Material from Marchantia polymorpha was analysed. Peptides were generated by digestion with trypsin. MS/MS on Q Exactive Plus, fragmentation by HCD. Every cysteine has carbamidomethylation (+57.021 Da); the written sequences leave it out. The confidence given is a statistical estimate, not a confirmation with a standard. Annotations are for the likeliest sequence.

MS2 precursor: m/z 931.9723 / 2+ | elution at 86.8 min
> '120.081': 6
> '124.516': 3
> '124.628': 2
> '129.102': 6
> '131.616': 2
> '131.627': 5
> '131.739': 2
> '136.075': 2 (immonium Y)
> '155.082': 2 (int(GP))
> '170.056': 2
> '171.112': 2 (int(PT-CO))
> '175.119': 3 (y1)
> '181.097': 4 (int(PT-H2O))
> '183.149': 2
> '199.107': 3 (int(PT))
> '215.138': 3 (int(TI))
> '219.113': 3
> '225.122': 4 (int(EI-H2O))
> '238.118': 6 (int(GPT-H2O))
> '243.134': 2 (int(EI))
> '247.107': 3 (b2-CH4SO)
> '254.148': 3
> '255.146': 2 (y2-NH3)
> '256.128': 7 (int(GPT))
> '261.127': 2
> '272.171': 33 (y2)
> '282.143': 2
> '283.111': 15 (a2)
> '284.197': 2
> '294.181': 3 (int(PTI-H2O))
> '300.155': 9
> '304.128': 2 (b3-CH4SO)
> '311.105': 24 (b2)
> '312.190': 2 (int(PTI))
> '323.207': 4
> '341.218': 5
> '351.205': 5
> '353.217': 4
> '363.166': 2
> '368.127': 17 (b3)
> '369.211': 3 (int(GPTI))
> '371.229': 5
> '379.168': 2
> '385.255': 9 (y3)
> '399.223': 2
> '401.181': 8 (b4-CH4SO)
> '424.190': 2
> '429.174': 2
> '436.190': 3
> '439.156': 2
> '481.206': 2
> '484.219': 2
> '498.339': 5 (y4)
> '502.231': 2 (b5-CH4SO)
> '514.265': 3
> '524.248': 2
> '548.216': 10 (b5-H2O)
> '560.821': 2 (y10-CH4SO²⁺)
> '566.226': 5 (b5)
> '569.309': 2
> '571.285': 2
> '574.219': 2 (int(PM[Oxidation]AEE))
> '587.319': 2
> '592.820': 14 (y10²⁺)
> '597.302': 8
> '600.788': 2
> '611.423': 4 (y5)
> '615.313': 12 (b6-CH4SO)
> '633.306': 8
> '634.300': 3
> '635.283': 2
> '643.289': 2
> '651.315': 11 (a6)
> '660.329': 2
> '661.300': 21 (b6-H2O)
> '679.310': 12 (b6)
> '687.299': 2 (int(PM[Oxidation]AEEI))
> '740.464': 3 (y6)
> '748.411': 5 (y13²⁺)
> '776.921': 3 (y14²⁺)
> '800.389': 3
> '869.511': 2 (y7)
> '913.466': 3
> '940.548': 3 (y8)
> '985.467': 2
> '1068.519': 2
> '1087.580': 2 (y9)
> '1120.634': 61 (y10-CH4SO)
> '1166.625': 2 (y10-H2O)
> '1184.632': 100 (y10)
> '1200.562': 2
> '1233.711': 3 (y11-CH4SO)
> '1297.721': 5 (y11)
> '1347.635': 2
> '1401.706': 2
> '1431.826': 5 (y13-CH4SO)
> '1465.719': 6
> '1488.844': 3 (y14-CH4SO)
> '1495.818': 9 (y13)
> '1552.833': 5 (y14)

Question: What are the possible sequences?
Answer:
- M[Oxidation]YGPTIPM[Oxidation]AEEILIPR: 99%

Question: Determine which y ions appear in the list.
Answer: y1, y2, y3, y4, y5, y6, y7, y8, y9, y10, y11, y13 and y14.